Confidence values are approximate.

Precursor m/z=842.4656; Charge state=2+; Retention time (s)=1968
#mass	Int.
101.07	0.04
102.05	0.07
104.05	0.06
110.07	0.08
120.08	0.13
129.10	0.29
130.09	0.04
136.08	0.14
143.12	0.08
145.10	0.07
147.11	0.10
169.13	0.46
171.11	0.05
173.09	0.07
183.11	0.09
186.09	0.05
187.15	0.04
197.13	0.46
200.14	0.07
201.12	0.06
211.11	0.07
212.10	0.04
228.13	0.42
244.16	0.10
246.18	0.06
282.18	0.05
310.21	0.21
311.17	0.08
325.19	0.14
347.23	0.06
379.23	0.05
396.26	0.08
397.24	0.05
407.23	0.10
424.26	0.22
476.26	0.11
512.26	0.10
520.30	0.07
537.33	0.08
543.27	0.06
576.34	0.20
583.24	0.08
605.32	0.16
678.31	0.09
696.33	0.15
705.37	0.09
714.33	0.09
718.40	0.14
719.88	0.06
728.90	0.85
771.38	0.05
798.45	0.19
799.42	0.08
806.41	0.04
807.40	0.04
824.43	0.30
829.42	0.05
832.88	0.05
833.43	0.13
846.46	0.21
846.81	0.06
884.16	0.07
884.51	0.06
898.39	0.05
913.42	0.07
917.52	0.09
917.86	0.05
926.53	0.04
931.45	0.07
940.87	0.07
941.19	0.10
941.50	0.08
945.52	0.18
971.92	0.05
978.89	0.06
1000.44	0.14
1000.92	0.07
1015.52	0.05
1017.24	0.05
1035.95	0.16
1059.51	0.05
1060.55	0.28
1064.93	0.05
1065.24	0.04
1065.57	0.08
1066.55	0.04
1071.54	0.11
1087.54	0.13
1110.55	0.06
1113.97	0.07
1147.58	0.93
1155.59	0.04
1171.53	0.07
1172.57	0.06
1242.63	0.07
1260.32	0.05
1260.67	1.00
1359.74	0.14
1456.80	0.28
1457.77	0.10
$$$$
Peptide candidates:
1. LNPVLSDVQIEETVK (prob. 99%)
Chemical formula: C74H126N18O26 | Share of listed intensity explained: 60% | Cleavages seen: 13 of 14 | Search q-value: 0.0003 | Protein: Small ribosomal subunit protein bS6 (rpsF, F0RHN7) | Protein positions: 10-24 | Organism: Cellulophaga lytica | Residues whose order the peaks leave open: L1-N2
Identified fragments:
ion	m/z
y11	1260.67
y10	1147.58
y13++	728.90
internal PV	197.13
internal PV-CO	169.13
b2	228.13
y1-H2O	129.10
y9	1060.55
y13	1456.80
b4	424.26
internal PVL	310.21
y7	846.46
y8	945.52
y5	605.32
b3	325.19
y12	1359.74
y6	718.40
y4	476.26
y1	147.11
b4-NH3	407.23
internal LS-H2O	183.11
b5	537.33
internal NPV	311.17
b5-NH3	520.30
imm E	102.05
b2-NH3	211.11
a2	200.14
y13-H2O++	719.88
internal LS	201.12
y3	347.23
y2	246.18
internal PVLS	397.24
y7-NH3	829.42
imm Q	101.07
internal NP	212.10
y1-NH3	130.09

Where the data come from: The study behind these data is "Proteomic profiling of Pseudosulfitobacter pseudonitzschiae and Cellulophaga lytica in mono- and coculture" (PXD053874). The study covers Cellulophaga lytica and Pseudosulfitobacter pseudonitzschiae. Conditions of this sample: material: cells from agar colonies; medium: RMAR agar (1.2% agar). The peptides come from proteins digested with trypsin. Spectra were acquired by HCD fragmentation; the instrument was Orbitrap Exploris 480.